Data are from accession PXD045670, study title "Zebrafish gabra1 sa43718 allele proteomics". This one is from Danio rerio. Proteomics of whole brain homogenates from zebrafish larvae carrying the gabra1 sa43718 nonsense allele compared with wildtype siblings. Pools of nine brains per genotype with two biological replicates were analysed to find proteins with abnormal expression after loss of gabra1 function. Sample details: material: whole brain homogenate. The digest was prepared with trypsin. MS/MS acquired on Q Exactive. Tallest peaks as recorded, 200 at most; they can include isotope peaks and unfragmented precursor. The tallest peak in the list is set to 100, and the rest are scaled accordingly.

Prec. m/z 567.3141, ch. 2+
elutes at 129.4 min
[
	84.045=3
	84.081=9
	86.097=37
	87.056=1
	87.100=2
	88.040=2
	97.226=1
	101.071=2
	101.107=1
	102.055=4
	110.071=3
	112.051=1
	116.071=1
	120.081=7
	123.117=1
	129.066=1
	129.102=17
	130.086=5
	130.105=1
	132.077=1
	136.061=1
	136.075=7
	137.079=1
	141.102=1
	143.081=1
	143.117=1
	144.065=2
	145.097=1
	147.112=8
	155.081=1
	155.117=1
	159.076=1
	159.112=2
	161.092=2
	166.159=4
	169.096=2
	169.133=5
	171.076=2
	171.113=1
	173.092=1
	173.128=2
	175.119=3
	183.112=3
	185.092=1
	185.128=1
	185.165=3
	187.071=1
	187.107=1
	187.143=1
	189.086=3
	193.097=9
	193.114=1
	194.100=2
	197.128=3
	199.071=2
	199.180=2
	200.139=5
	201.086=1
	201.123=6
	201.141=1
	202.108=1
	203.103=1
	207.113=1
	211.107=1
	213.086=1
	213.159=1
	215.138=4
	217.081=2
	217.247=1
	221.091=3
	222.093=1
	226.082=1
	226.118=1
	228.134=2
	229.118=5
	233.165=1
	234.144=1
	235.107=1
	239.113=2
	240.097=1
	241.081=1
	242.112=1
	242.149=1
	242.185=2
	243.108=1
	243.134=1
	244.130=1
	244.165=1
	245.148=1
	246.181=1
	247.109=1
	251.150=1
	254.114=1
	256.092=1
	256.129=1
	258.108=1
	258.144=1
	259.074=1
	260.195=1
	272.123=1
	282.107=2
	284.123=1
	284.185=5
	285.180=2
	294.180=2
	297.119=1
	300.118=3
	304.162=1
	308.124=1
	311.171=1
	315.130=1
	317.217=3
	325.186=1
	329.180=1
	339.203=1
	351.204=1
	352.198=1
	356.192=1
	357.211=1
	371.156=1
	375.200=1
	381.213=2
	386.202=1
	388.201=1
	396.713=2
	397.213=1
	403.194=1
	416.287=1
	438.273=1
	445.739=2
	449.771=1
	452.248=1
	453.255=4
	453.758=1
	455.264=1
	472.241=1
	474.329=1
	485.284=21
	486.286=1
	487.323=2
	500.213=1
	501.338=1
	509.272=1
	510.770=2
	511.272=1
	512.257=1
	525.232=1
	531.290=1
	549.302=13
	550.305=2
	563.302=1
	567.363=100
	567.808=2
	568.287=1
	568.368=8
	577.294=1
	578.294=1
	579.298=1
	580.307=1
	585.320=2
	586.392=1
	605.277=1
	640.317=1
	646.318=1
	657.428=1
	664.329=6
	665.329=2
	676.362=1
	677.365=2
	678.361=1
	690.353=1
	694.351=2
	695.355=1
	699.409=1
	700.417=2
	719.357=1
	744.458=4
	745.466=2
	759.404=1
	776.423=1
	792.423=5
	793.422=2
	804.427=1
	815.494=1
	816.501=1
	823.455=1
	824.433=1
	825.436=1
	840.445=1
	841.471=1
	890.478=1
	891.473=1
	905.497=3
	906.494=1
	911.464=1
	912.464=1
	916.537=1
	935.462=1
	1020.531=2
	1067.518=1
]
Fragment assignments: 84.081: Imm-K-17, 86.097: Imm-L/I, 87.100: Imm-L/I isotope, 88.040: Imm-D, 101.107: Imm-K, 120.081: Imm-F, 129.102: y1-18, 130.086: y1-17, 130.105: y1-18 isotope, 147.112: y1, 201.123: a2, 211.107: b2-18, 229.118: b2, 256.129: int. PAS, 284.123: int. DPA, 294.180: y2, 357.211: int. DIK, 371.156: int. DPAS, 381.213: y3, 388.201: y7-17^2, 396.713: y7^2, 397.213: y7^2 isotope, 403.194: int. PASF, 452.248: y4, 453.255: y8^2, 453.758: y8^2 isotope, 472.241: int. DIKD, 510.770: y9^2, 511.272: y9^2 isotope, 531.290: y5-18, 549.302: y5, 550.305: y5 isotope, 585.320: b5, 646.318: y6-18, 664.329: y6, 665.329: y6 isotope, 792.423: y7, 793.422: y7 isotope, 840.445: b8, 1020.531: y9
Match: LDIKDPASFK
ID confidence: firm
Modified residues: none | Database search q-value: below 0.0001 | Protein match: Phosphodiesterase (pde6c, Q6P4P8) | Protein positions: 39-48 | Protein's organism: Danio rerio
Probable co-eluting peptide: GYSFVTTAER (2+, m/z 565.78): 175.119: y1, 221.091: b2, 304.162: y2, 308.124: b3, 375.200: y3, 577.294: y5, 676.362: y6